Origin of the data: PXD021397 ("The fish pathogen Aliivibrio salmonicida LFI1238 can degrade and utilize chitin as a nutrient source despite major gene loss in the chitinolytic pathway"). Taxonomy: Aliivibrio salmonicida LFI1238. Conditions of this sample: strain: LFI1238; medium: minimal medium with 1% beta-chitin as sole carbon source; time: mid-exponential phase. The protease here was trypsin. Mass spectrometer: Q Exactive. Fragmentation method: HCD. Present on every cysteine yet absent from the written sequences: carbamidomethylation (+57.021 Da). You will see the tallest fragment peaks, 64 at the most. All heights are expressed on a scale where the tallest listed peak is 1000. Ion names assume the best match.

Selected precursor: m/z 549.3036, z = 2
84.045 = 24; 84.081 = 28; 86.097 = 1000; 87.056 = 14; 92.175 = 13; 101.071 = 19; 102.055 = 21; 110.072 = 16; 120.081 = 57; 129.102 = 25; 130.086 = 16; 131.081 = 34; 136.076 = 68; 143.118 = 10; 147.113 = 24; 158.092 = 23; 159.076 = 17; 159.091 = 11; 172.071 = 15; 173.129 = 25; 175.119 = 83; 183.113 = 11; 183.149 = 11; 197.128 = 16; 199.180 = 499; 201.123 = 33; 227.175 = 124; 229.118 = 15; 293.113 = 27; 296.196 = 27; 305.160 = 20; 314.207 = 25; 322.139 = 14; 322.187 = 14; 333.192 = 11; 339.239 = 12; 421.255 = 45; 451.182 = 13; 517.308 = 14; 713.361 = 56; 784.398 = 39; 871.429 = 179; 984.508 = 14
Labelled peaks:
- 84.05: Imm-E-18
- 86.10: Imm-L/I
- 102.06: Imm-E
- 120.08: Imm-F
- 131.08: internal SA-28
- 136.08: Imm-Y
- 158.09: y1-17
- 159.08: internal SA
- 173.13: internal LS-28
- 175.12: y1
- 183.11: internal LS-18
- 199.18: a2
- 201.12: internal LS
- 227.18: b2
- 229.12: internal EV
- 293.11: internal YE
- 296.20: b3-18
- 305.16: y2-17
- 314.21: b3
- 322.14: internal SAY
- 322.19: y2
- 421.26: y3
- 451.18: internal SAYE
- 713.36: y5
- 784.40: y6
- 871.43: y7
- 984.51: y8
Interpretation: LLSAYEVFR 0.99
PTMs: none | Calculated monoisotopic mass: 1096.5917 Da | Error: +0.9 ppm | Bonds covered: 7 of 8 | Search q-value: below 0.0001 | From protein: Exported protein (VSAL_I1830, B6ENM2) | Residues whose order the peaks leave open: Y5-E6